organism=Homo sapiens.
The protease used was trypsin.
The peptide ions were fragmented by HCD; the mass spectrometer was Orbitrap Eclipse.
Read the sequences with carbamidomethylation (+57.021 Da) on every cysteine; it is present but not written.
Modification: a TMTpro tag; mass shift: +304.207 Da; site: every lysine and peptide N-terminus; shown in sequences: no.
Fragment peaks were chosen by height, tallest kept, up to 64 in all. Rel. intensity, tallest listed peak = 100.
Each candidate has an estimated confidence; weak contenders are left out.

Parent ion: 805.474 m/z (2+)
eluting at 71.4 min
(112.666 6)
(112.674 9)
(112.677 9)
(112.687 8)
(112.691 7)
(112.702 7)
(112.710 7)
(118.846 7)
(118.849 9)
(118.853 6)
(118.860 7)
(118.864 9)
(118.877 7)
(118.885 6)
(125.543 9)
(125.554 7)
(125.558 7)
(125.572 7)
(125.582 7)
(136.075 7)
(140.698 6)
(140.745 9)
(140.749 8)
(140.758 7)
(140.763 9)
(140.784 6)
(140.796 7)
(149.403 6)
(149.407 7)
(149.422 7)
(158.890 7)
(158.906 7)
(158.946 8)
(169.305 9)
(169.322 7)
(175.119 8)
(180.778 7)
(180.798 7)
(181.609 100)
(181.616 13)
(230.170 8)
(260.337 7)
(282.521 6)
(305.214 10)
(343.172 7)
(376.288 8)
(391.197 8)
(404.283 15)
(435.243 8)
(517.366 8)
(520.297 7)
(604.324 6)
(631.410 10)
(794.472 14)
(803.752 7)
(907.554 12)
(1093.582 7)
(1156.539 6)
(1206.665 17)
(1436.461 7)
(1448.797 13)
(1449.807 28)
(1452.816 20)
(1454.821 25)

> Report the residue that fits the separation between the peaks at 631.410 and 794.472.
Spacing 163.062 -> tyrosine (Y), residue mass 163.063.

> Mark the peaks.
* 175.119 = y(1)+ +R
* 604.324 = y(5)+
* 1093.582 = y(9)+
* 1206.665 = y(10)+ +I
* 404.283 = b(1)+ +V
* 517.366 = b(2)+ +I
* 631.410 = b(3)+ +N
* 794.472 = b(4)+ +Y
* 907.554 = b(5)+ +L
* 343.172 = y(3)-NH3+
* 376.288 = a(1)+
* 136.075 = Imm-Y
* 305.214 = intact tag

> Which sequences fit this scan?
VINYLVMLNAR (confidence 99%)

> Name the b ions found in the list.
b1, b2, b3, b4 and b5.

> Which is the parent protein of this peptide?
Melanoma-associated antigen 9 (MAGEA9, P43362), residues 285 to 295.

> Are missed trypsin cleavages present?
It has none.

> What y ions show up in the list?
y1, y5, y9 and y10.